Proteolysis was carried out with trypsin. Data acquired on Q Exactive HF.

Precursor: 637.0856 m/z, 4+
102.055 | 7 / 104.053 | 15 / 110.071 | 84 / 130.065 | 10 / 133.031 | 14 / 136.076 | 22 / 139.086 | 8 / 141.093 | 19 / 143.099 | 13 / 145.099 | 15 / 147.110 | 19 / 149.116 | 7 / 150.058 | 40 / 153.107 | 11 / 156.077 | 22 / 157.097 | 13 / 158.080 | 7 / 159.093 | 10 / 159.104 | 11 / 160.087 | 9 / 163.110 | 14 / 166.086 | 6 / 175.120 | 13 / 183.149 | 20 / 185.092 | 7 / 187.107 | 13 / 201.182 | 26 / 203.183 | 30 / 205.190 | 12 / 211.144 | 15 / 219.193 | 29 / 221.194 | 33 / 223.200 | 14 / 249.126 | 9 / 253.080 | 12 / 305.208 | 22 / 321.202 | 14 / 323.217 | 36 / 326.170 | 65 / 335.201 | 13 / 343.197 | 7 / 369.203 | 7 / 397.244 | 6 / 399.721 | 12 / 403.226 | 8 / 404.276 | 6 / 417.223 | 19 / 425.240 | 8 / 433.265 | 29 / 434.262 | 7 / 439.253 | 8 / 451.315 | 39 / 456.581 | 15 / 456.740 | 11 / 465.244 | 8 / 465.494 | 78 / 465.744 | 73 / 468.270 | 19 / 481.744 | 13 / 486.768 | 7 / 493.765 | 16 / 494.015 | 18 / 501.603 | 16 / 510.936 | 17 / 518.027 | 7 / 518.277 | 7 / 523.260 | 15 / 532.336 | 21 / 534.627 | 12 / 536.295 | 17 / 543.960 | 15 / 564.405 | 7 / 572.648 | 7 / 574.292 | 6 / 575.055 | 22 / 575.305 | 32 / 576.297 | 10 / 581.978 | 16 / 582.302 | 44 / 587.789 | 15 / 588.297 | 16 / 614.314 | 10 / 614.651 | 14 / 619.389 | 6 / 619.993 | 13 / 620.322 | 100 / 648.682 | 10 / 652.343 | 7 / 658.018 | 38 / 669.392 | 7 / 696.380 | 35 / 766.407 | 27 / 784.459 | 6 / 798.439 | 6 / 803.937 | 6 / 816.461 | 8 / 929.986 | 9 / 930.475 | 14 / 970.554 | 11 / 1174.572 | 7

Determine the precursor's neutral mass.
2544.313 Da, from (m/z − 1.00728) × 4.

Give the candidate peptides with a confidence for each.
[+304.2054]-QVHENFDK[+304.2054]HDLPLDVM (high)

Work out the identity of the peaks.
102.055 (imm. E); 104.053 (imm. M); 110.071 (imm. H); 150.058 (y1); 249.126 (y2); 305.208 (cleaved tag); 326.170 (internal DLP); 335.201 (b3^2); 399.721 (b4^2); 425.240 (internal PLDV); 433.265 (b1); 439.253 (internal DLPL); 456.740 (b5^2); 532.336 (b2); 536.295 (b8^3); 574.292 (y5); 581.978 (b9^3); 587.789 (b7^2); 620.322 (b10^3); 658.018 (b11^3); 669.392 (b3); 766.407 (b14^3); 798.439 (b4); 803.937 (b8^2); 929.986 (b10^2); 1174.572 (b7)

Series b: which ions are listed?
b1, b2, b3, b4, b5, b7, b8, b9, b10, b11 and b14.

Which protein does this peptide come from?
Glucosidase II subunit alpha (C7M84_001073, A0A3R7PRD0), residues 385 to 400.

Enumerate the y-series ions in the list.
y1, y2 and y5.

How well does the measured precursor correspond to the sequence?
Against the calculated m/z of 637.0887, the error is -4.8 ppm.